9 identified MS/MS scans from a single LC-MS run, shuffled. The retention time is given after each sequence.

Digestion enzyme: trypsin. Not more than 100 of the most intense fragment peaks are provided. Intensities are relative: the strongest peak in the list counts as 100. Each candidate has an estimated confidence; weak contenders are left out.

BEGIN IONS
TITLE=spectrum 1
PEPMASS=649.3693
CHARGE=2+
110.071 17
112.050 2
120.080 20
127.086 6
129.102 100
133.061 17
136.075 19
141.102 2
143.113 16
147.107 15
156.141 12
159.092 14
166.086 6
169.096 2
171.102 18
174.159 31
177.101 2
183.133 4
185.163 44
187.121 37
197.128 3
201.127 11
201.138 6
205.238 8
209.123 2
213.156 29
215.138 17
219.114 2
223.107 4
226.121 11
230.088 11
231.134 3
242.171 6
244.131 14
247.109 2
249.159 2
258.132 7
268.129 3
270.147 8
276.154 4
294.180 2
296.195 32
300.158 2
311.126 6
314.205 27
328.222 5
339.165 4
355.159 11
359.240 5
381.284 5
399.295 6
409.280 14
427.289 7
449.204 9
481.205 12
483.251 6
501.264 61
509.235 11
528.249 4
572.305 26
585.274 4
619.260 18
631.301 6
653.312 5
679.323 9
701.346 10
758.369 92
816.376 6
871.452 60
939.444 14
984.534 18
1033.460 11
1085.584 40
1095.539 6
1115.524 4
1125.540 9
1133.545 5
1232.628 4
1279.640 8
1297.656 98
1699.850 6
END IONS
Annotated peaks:
- y1-H2O, 129.10
- a2, 185.16
- b2, 213.16
- y2, 276.15
- b3-H2O, 296.20
- b3, 314.21
- internal-TLI, 328.22
- internal-PQE, 355.16
- a4, 399.30
- b4-H2O, 409.28
- b4, 427.29
- y4-H2O, 483.25
- y4, 501.26
- y5, 572.31
- y6, 701.35
- y7, 758.37
- y8, 871.45
- y9, 984.53
- y10, 1085.58
Rank 1: IVTLIGEAPQEK - very strong
RT (min): 30.7

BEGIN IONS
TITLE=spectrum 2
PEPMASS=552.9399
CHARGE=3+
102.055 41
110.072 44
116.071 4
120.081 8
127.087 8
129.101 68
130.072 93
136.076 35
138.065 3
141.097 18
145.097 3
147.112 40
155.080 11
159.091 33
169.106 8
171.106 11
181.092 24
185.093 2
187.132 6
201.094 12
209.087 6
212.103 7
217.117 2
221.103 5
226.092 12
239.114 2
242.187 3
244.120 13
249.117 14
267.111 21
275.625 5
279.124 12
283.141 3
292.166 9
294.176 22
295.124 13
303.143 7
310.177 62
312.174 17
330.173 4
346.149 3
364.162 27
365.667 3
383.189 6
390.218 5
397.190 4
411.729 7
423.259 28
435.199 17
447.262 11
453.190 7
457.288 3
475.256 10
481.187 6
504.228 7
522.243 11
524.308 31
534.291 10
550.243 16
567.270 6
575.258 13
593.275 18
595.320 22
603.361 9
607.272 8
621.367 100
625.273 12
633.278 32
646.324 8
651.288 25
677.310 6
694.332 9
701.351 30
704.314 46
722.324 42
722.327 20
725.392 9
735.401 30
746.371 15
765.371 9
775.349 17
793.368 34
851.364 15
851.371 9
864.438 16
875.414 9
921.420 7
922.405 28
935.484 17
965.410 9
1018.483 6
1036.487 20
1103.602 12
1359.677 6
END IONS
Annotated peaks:
- Imm-E, 102.06
- Imm-H, 110.07
- y1-H2O, 129.10
- Imm-Y, 136.08
- y1, 147.11
- Imm-W, 159.09
- y2-H2O, 292.17
- y2, 310.18
- internal-PEH-H2O, 346.15
- internal-PEH, 364.16
- b7^2, 397.19
- y3, 423.26
- b4, 435.20
- internal-EHW, 453.19
- internal-PTLY, 475.26
- y4, 524.31
- internal-PEHW, 550.24
- y5-H2O, 603.36
- y5, 621.37
- internal-PEHWT, 651.29
- a6, 694.33
- b6-H2O, 704.31
- b6, 722.33
- y6, 735.40
- a7, 765.37
- b7-H2O, 775.35
- b7, 793.37
- y7, 864.44
- b8, 922.41
- y8, 935.48
- y11, 1359.68
Rank 1: APEHWTAENPTLYK - very strong
RT (min): 17.5

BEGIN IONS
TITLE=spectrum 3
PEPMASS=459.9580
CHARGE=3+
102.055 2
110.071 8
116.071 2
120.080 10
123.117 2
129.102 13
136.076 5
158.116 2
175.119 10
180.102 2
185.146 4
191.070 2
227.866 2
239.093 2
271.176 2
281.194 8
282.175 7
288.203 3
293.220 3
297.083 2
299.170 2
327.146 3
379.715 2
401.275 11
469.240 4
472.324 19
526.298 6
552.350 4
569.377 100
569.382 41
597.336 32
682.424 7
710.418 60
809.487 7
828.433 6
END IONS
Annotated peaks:
- y1, 175.12
- y2-NH3, 271.18
- y2, 288.20
- b7^2, 299.17
- y4, 472.32
- b6, 526.30
- y5-NH3, 552.35
- y5, 569.38
- b7, 597.34
- a8, 682.42
- b8, 710.42
- b9, 809.49
Rank 1: KGPTAAALVPALLR - very strong
RT (min): 44.0

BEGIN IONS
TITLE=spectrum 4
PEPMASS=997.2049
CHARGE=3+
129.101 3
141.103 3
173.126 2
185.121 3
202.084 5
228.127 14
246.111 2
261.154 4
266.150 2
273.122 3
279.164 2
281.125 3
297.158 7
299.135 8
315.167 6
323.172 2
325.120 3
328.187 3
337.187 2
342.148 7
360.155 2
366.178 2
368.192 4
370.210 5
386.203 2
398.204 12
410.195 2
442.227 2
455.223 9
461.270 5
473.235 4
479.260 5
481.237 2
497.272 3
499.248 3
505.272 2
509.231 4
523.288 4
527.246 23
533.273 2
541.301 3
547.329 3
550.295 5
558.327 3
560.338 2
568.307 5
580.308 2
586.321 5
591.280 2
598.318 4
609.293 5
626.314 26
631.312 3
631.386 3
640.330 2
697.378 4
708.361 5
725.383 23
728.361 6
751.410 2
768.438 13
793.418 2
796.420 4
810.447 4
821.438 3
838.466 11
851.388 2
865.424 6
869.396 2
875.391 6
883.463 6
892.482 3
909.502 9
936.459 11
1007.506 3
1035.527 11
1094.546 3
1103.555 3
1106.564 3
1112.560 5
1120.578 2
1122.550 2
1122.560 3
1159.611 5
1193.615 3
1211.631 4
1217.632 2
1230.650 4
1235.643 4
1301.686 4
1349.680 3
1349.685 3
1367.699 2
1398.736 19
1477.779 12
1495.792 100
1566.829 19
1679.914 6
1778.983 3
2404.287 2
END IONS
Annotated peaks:
- y1-H2O, 129.10
- internal-NS, 202.08
- y2, 261.15
- internal-APP, 266.15
- internal-PSN-H2O, 281.13
- b3-H2O, 297.16
- internal-PSN, 299.14
- b3, 315.17
- internal-VEV, 328.19
- internal-APPA, 337.19
- internal-LDH, 366.18
- b4-H2O, 368.19
- b4, 386.20
- internal-PSNV, 398.20
- internal-NVEV, 442.23
- b5-H2O, 455.22
- y4, 461.27
- b5, 473.24
- internal-PSNVE, 527.25
- a6, 558.33
- y5, 560.34
- b6-H2O, 568.31
- y10^2, 580.31
- b6, 586.32
- internal-PSNVEV, 626.31
- internal-PAAYLD, 631.31
- y7-NH3, 751.41
- y7, 768.44
- y8, 883.46
- y26^3, 892.48
- b11-H2O, 1094.55
- b11, 1112.56
- y10, 1159.61
- b12-H2O, 1193.62
- b12, 1211.63
- y11, 1230.65
- y12, 1301.69
- y13, 1398.74
- b15-NH3, 1477.78
- y14, 1495.79
- y15, 1566.83
- y16, 1679.91
- y17, 1778.98
- y23, 2404.29
Rank 1: LNSASIPSNVEVVIAPPAAYLDHAVSLNK - very strong
RT (min): 64.3

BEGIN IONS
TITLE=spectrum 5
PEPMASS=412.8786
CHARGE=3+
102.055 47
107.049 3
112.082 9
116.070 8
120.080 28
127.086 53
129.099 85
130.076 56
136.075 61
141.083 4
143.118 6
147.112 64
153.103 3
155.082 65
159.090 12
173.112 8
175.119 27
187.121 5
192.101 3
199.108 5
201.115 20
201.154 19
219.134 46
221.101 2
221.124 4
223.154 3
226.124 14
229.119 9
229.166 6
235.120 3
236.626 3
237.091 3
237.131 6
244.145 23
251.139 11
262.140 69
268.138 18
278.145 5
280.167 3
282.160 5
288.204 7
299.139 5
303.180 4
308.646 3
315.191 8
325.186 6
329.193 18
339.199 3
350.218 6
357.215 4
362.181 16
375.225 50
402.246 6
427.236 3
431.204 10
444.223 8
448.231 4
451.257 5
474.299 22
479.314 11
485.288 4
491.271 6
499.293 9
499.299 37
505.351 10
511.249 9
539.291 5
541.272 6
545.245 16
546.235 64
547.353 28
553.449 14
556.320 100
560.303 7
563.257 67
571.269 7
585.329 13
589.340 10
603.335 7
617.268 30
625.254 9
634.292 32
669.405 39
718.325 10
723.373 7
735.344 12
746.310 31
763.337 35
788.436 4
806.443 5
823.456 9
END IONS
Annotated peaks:
- Imm-E, 102.06
- Imm-Y, 136.08
- y1, 147.11
- y2, 262.14
- b2-NH3, 268.14
- b5-H2O^2, 308.65
- y3-H2O, 357.22
- y3, 375.23
- b3-NH3, 431.20
- b3, 448.23
- b4-H2O, 545.25
- b4-NH3, 546.24
- b4, 563.26
- y5-H2O, 585.33
- y5, 603.34
- b5-NH3, 617.27
- b5, 634.29
- a6, 735.34
- b6-NH3, 746.31
- b6, 763.34
Rank 1: QRYDAEVLDK - very strong
RT (min): 7.3

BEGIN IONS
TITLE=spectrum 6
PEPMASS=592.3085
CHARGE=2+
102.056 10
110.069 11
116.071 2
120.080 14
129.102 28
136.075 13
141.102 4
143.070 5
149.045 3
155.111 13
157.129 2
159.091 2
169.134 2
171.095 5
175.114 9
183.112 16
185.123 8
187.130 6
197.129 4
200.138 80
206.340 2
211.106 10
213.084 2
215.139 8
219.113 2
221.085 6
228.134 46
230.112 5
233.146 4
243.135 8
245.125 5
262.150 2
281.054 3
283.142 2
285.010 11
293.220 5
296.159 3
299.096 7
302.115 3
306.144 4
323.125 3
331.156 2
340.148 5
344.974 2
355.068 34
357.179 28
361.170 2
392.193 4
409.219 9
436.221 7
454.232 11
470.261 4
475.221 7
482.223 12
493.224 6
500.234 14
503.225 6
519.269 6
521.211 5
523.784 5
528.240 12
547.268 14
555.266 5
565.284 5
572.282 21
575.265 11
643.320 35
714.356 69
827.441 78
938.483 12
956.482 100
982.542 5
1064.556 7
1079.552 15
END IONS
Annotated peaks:
- Imm-E, 102.06
- Imm-F, 120.08
- Imm-Y, 136.08
- a2, 200.14
- b2-NH3, 211.11
- internal-LE-CO, 215.14
- b2, 228.13
- internal-LE, 243.14
- y2-NH3, 245.13
- y2, 262.15
- internal-AAY, 306.14
- b3-NH3, 340.15
- b3, 357.18
- y3-NH3, 392.19
- y3, 409.22
- b4, 470.26
- y4, 572.28
- y5, 643.32
- y6, 714.36
- y7, 827.44
- y8, 956.48
Rank 1: NLELAAYFSR - very strong
RT (min): 49.0

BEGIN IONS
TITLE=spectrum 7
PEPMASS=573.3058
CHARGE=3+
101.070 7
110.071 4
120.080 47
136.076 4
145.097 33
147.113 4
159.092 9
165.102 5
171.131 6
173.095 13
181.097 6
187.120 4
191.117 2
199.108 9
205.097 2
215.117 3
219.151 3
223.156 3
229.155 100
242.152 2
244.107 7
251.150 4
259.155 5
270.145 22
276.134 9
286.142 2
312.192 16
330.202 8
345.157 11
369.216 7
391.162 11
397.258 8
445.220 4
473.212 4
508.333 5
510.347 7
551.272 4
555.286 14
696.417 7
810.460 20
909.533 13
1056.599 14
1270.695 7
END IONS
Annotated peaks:
- Imm-Q, 101.07
- Imm-H, 110.07
- Imm-F, 120.08
- a2, 145.10
- y1, 147.11
- Imm-W, 159.09
- b2, 173.10
- internal-FQD, 391.16
- y3, 397.26
- y4, 510.35
- internal-NWLH, 551.27
- y5, 696.42
- y6, 810.46
- y7, 909.53
- y8, 1056.60
- y10, 1270.70
Rank 1: TAFQDVFVNWLHIK - very strong
RT (min): 72.8

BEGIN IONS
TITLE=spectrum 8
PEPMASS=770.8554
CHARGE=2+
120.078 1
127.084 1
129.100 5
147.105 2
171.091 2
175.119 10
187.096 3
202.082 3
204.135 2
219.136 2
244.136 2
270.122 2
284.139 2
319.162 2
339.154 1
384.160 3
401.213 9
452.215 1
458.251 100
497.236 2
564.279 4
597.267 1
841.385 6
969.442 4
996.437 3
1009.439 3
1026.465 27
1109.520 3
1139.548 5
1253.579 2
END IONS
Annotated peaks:
- y1, 175.12
- y3, 401.21
- b5-H2O, 497.24
- y4, 564.28
- y6, 841.39
- y7, 969.44
- y8-NH3, 1009.44
- y8, 1026.47
- y9, 1139.55
Rank 1: EASNIGQNYYPER - very strong
RT (min): 12.6

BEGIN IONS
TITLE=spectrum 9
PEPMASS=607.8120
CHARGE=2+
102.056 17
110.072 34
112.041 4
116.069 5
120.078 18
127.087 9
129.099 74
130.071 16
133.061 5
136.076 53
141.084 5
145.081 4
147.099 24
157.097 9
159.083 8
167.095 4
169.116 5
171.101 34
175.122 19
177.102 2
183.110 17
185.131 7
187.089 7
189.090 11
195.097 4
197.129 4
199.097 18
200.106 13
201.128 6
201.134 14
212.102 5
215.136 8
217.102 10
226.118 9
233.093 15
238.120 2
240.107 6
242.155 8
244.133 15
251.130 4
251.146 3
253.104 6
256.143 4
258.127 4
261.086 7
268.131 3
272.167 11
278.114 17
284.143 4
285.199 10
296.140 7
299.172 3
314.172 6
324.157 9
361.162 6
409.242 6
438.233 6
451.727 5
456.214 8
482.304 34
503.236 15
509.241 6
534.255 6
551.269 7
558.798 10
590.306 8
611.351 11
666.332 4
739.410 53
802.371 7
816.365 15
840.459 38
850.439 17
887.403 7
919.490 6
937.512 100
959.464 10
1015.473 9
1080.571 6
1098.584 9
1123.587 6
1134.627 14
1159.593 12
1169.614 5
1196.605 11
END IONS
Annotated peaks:
- Imm-E, 102.06
- Imm-Y, 136.08
- b2-NH3, 261.09
- b2, 278.11
- y4, 482.30
- y5, 611.35
- y7, 739.41
- y8, 840.46
- y9, 937.51
Rank 1: YNPTGAEPIPR - very strong
RT (min): 12.4